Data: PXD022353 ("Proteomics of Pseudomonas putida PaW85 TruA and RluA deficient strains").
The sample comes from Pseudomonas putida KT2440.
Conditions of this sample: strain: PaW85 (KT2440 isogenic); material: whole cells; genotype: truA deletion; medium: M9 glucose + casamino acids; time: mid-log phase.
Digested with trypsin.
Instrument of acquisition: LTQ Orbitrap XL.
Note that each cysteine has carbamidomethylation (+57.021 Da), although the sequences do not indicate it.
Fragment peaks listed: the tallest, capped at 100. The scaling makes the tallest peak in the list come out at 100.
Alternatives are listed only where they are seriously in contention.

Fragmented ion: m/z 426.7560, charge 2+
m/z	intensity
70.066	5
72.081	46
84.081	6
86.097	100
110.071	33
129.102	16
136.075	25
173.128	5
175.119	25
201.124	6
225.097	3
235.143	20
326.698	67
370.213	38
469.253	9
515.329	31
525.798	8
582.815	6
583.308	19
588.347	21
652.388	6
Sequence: LSHNILR (very likely, 90%)
PTMs: none; Formula: C37H65N13O10; Calculated monoisotopic mass: 851.4977 Da; Precursor mass error: -0.3 ppm; Share of listed intensity explained: 63%; Bond coverage: 4 of 6; Observed mass: 851.497 Da; Residues the ladder does not order: N4-L6
Fragment assignments: {"Imm-L/I": 86.097, "Imm-H": 110.071, "a2+": 173.128, "y1+": 175.119, "b2+": 201.124, "int(SH)": 225.097, "y5++": 326.698, "y6++": 370.213, "y4+": 515.329, "y5+": 652.388}